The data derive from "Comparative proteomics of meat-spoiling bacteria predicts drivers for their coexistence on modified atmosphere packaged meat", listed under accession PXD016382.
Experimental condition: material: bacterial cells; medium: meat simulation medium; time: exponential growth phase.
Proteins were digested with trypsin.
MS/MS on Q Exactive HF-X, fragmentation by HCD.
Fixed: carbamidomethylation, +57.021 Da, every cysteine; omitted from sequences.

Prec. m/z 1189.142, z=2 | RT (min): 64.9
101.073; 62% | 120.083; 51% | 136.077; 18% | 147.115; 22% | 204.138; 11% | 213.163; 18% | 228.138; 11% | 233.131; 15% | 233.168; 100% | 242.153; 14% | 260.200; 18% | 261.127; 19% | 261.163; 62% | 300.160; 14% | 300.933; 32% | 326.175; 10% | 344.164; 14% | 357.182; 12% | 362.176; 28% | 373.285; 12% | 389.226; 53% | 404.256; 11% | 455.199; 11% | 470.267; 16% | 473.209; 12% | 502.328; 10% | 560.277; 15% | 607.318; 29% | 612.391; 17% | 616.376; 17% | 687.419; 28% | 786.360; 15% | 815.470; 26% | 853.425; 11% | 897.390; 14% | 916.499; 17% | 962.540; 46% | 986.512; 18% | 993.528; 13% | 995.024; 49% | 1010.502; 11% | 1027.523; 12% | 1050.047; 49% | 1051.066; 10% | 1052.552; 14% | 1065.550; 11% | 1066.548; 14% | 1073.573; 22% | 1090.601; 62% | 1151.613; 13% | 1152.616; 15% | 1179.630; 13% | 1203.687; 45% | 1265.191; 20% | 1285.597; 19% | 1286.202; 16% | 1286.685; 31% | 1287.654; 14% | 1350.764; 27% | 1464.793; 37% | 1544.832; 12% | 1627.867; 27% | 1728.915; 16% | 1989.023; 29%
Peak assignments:
101.073 → imm(Q)
120.083 → imm(F)
136.077 → imm(Y)
147.115 → y1
233.131 → int. PY-CO
233.168 → a2
242.153 → int. IQ
260.200 → y2
261.127 → int. PY
261.163 → b2
344.164 → int. PYT-H2O
357.182 → int. NEL
362.176 → int. PYT
373.285 → y3
389.226 → b3
470.267 → int. NELL
502.328 → y4
616.376 → y5
687.419 → y6
786.360 → int. PYTYNF
815.470 → y7
962.540 → y8
986.512 → y16-NH3²⁺
995.024 → y16²⁺
1050.047 → y17-H2O²⁺
1073.573 → y9-NH3
1090.601 → y9
1203.687 → y10
1287.654 → b10
1350.764 → y11
1464.793 → y12
1627.867 → y13
1728.915 → y14
1989.023 → y16
Suggested sequence: FIQPYTYNFIQFQANELLK
ID confidence: probable
Modifications: none
Chemical formula: C115H165N25O30
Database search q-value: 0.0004
Residues the ladder does not order: F1-I2, P4-Y5